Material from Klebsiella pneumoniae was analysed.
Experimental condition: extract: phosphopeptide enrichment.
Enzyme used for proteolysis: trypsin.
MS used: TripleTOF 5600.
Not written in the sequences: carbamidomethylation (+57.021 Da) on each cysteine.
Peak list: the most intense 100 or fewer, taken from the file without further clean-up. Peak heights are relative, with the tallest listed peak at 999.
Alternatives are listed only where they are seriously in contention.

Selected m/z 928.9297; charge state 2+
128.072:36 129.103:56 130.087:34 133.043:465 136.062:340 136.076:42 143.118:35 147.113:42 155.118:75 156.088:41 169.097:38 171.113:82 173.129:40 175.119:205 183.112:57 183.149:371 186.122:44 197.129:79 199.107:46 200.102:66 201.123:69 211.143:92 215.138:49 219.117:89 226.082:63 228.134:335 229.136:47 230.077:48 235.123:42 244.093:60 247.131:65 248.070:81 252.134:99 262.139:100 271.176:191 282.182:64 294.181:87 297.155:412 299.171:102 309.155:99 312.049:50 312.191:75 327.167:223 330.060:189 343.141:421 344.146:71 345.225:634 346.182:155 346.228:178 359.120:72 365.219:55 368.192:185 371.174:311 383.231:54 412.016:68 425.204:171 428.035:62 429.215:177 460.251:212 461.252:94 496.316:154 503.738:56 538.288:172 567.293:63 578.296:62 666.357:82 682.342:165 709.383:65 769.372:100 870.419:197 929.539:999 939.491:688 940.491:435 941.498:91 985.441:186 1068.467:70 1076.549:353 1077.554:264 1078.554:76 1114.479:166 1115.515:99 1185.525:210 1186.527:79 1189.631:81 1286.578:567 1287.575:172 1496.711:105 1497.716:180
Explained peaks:
m/z 147.11: y1
m/z 262.14: y2
m/z 425.20: y3
m/z 538.29: y4
m/z 682.34: y6
m/z 769.37: y7
m/z 870.42: y8
m/z 985.44: y9
m/z 1114.48: y10
m/z 1185.53: y11
m/z 1286.58: y12
m/z 1496.71: y14
m/z 201.12: b2
m/z 129.10: y1-H2O
m/z 130.09: y1-NH3
m/z 183.11: b2-H2O
m/z 343.14: b3-H2O
m/z 173.13: a2
m/z 294.18: internal-PIT-H2O
m/z 312.19: internal-PIT
m/z 371.17: internal-CPI
m/z 383.23: internal-PITA
m/z 133.04: imm(C(cam))
m/z 136.08: imm(Y)
m/z 344.15: b3-H2O 13C
m/z 1186.53: y11 13C
m/z 1287.58: y12 13C
m/z 1497.72: y14 13C
Potential peptides: {"LSCPITAEDTSGSLYDK": "99%"}
Mods: only the fixed ones
Chemical formula: C78H125N19O31S
Calculated mass: 1855.8510 Da
Error: -3.3 ppm
Intensity explained: 32%
Bond coverage: 13 of 16
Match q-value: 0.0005
Measured neutral mass: 1855.845 Da
Order taken from the database: L1-S2, P4-I5, G12-S13